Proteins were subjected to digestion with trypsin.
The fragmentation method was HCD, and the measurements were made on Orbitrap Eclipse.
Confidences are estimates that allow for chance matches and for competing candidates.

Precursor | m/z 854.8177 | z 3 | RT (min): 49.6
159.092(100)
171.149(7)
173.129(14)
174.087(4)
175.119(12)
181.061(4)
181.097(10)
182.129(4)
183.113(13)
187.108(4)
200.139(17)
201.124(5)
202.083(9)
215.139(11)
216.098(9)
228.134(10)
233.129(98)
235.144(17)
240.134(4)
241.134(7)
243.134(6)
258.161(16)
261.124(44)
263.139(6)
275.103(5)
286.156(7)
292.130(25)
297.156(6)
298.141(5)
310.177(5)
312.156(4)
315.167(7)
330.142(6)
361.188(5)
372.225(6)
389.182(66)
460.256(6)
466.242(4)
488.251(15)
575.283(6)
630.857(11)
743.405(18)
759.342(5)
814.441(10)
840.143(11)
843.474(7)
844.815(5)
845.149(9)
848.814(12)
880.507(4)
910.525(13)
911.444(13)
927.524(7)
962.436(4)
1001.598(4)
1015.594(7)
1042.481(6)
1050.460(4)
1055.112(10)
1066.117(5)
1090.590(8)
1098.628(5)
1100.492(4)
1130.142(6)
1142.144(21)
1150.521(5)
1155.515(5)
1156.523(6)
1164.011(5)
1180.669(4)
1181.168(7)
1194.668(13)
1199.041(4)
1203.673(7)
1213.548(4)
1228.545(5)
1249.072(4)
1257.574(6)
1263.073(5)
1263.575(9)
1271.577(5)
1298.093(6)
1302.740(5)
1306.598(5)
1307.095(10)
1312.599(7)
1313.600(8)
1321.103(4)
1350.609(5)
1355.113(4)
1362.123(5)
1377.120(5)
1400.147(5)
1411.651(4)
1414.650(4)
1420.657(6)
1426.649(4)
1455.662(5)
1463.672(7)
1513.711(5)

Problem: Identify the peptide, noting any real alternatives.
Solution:
- YVSSPLRLSTRVLYIAPITQER (firm)

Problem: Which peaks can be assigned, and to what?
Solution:
y1: 175.119
y6: 743.405
y7: 814.441
y8: 927.524
y9: 1090.590
y10: 1203.673
y11: 1302.740
y15²⁺: 880.507
b2: 263.139
b11²⁺: 630.857
b16²⁺: 910.525
b18²⁺: 1015.594
b19²⁺: 1066.117
b20²⁺: 1130.142
b21²⁺: 1194.668
y5-NH3²⁺: 315.167
y18-NH3²⁺: 1055.112
y19-NH3²⁺: 1098.628
y20-NH3²⁺: 1142.144
a2: 235.144
precursor-H2O³⁺: 848.814

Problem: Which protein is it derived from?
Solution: Tripeptidyl-peptidase 2 (TppII, Q9V6K1), residues 1051 to 1072.

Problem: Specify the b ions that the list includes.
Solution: b2, b11, b16, b18, b19, b20 and b21.

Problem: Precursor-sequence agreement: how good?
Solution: The calculated m/z equals 854.8183; accordingly, the error equals -0.7 ppm.

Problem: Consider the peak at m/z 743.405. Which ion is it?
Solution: m/z 743.405 represents y6, namely the last 6 residues (PITQER), charge 1+.